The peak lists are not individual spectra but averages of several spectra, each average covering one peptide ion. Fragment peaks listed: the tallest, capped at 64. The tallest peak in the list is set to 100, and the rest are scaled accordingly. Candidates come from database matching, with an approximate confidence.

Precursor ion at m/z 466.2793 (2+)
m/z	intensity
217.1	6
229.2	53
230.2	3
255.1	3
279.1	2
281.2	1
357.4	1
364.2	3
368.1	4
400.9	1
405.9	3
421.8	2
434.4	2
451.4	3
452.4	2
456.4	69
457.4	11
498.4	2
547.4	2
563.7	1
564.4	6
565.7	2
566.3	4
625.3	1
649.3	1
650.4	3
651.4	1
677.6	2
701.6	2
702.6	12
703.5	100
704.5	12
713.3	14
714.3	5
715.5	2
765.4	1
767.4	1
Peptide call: [iTRAQ8plex]-GGGQVIP
Confidence: uncertain
Matched peaks:
229.2 y2
456.4 y4
703.5 b5
704.5 b5 M+1

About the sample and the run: Sample: Arabidopsis thaliana. The experiment used CID for fragmentation. Expect fragment mass errors of up to 0.5 m/z.